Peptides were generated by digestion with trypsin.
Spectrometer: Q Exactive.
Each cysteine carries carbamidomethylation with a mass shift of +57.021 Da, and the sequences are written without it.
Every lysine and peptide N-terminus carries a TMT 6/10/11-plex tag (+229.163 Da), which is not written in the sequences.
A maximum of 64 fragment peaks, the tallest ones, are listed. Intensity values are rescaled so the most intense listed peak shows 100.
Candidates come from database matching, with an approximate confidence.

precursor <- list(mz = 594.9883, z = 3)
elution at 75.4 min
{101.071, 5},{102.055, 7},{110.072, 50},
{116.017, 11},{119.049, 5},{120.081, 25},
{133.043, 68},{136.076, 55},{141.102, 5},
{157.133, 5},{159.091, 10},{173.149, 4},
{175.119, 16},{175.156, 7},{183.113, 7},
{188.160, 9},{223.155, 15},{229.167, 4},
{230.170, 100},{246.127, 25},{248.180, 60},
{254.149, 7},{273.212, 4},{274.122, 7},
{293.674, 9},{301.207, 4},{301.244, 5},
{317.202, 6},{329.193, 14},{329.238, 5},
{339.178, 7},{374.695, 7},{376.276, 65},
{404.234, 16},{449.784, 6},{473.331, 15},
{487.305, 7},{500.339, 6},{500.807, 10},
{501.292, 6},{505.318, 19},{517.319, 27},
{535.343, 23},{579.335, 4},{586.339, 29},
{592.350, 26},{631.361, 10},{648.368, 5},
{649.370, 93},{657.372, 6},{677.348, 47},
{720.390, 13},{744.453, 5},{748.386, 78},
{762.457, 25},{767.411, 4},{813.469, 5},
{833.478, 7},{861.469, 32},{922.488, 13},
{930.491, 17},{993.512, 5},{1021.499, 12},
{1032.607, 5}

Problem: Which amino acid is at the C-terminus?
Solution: K = lysine.

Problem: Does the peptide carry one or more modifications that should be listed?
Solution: No, there is none to report.

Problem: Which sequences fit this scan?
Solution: SSLCALCIGSEK
Estimated confidence: 99%

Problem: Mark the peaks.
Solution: y1 = 376.276, y2 = 505.318, y3 = 592.350, y4 = 649.370, y5 = 762.457, y6 = 922.488, b1 = 317.202, b2 = 404.234, b3 = 517.319, b4 = 677.348, b5 = 748.386, b6 = 861.469, b7 = 1021.499, y2-18 = 487.305, y4-18 = 631.361, a5 = 720.390, a6 = 833.478, a7 = 993.512, imm(E) = 102.055, imm(C(cam)) = 133.043, intact tag = 230.170

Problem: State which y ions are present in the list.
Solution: y1, y2, y3, y4, y5 and y6.

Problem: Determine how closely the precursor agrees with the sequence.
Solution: Error in ppm: +0.5 (calculated m/z 594.9880).